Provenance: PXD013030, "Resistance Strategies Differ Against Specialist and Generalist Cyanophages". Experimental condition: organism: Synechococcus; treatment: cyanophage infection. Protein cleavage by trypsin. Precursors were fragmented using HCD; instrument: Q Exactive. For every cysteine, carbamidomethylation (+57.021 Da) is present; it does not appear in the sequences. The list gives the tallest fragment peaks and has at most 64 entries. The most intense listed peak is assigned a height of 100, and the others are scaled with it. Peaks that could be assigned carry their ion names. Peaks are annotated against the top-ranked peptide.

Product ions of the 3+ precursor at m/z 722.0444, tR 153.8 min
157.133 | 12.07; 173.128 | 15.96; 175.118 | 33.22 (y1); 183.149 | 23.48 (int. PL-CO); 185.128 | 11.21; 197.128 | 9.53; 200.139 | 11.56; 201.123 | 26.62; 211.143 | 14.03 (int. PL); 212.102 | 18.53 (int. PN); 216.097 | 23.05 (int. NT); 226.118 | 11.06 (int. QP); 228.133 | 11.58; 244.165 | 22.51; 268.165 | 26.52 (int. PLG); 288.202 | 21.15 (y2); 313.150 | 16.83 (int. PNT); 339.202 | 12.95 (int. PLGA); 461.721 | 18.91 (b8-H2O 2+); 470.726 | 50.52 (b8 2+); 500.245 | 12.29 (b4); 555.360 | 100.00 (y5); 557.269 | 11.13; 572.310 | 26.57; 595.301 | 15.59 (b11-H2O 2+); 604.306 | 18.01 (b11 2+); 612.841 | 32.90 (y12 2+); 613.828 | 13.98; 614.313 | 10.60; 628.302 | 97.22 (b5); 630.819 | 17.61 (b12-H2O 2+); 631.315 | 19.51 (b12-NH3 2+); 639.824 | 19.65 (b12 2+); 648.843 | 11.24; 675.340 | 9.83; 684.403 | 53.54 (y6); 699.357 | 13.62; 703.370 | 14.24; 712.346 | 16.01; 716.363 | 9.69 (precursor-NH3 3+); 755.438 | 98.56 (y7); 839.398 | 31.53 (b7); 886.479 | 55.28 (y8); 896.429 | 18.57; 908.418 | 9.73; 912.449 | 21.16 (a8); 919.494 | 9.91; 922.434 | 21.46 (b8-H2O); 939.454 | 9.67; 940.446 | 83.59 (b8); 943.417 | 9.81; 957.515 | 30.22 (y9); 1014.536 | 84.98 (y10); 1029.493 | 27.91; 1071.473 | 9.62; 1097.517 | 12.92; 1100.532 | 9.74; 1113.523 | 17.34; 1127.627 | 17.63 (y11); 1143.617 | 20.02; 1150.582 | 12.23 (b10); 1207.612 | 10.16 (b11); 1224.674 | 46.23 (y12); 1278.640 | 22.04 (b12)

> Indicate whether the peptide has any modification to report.
None.

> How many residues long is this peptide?
The peptide is 20 residues long.

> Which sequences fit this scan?
RVDEQPNTPLGAMAEPAVIR, 99%

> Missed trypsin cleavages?
The count is 1, after R1.

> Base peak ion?
At m/z 555.360 the ion is y5, which denotes the last 5 residues (PAVIR), charge 1+.

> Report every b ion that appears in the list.
b4, b5, b7, b8, b10, b11 and b12.

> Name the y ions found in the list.
y1, y2, y5, y6, y7, y8, y9, y10, y11 and y12.